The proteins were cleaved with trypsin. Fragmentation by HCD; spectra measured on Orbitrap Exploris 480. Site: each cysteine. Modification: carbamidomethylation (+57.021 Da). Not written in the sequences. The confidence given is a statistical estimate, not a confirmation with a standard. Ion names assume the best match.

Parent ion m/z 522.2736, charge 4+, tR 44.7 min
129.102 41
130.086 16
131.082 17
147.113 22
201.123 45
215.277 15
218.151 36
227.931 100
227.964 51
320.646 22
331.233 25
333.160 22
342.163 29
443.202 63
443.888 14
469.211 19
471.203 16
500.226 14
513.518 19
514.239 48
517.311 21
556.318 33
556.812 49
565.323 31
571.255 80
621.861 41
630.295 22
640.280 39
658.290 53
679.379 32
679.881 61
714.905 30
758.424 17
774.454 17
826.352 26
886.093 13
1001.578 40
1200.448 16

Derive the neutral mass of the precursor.
M = (m/z − 1.00728) × 4 = 2085.065 Da.

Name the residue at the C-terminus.
Lysine, i.e. K.

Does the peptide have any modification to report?
No.

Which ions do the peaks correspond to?
147.11  y1 +K
218.15  y2 +A
331.23  y3 +L
517.31  y4 +W
774.45  y6 +EK
1001.58  y8 +NL
565.32  y9²⁺ +Q
621.86  y10²⁺ +I
679.38  y11²⁺ +D
714.91  y12²⁺ +A
758.42  y13²⁺ +S
443.20  b5
514.24  b6 +A
571.26  b7 +G
658.29  b8 +S
129.10  y1-H2O
130.09  y1-NH3
201.12  y2-NH3
556.32  y9-H2O²⁺
556.81  y9-NH3²⁺
640.28  b8-H2O
320.65  b8-H2O²⁺
826.35  b10-H2O
630.30  a8

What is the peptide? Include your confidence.
1. GGRGDAGSADIQNLEKWLAK - 99%

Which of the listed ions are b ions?
b5, b6, b7 and b8.